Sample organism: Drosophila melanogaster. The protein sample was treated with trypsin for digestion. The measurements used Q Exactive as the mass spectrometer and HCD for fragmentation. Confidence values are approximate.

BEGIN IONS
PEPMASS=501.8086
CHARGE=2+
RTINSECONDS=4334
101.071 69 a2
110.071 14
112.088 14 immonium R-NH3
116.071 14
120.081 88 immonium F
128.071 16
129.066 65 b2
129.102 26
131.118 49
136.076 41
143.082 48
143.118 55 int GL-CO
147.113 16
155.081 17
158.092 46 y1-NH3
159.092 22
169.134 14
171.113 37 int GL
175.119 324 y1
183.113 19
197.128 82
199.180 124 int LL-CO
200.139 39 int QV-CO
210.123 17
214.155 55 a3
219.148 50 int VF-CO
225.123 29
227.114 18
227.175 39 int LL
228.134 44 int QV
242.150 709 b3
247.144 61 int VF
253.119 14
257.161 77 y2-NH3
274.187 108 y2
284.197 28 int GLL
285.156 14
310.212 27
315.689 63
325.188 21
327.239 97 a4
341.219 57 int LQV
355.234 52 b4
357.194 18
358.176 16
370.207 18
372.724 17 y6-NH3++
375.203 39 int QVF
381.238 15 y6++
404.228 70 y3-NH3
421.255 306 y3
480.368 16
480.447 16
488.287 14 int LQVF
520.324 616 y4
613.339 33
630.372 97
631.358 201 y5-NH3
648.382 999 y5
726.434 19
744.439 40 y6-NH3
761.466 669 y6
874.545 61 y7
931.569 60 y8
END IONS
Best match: AGLLQVFVR
ID confidence: confident, 99%
Mods: none | Monoisotopic mass: 1001.6022 Da | Share of listed intensity explained: 87% | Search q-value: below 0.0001 | Observed mass: 1001.603 Da | Residues whose order the peaks leave open: none